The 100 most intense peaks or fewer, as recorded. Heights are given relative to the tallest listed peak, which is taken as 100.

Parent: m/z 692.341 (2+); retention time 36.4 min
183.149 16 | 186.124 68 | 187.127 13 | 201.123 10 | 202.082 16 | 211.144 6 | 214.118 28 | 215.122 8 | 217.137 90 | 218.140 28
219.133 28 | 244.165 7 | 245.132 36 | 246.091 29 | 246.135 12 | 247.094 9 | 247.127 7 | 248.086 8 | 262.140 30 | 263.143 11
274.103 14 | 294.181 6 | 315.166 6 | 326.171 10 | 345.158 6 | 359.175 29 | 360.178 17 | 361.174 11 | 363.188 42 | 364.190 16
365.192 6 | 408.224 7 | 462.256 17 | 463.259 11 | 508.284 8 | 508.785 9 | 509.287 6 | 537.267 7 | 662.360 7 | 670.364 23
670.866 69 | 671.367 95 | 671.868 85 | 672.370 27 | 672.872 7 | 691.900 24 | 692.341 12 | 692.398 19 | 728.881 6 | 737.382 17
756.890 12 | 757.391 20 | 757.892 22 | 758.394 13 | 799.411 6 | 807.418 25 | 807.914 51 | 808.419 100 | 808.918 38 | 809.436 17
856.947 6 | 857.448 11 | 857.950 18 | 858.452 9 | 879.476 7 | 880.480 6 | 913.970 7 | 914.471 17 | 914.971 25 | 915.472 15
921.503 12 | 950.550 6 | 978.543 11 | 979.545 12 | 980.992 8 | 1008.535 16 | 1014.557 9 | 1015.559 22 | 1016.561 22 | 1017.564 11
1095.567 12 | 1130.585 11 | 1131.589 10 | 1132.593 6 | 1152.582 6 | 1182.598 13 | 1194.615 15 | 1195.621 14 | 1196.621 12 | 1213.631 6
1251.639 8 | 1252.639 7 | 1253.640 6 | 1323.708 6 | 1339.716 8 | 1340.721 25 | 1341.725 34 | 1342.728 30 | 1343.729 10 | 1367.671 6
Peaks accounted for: y2 (294.18), y3 (408.22), y4 (537.27), y6 (737.38), y7 (808.42), y8 (921.50), y9 (1008.54), y10 (1095.57), y11 (1182.60), b2 (202.08), parent(2+) (692.34)
First choice: SNSSSIASLENFK
Confidence in the match: 90%
Modified residues: none
Elemental formula: C58H94N16O23
Bond coverage: 9 of 12
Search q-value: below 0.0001
From protein: Hyaluronan/mRNA-binding protein domain-containing protein (CTHT_0063180, G0SEB7)
Position in protein: 157-169
Protein's organism: Chaetomium thermophilum
Observed mass: 1382.667 Da

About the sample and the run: The sample originates from Thermochaetoides thermophila. Recorded for this sample: material: purified mitochondrial complex I. Digest: trypsin. The peptide ions were fragmented by HCD; the mass spectrometer was Orbitrap Fusion Lumos.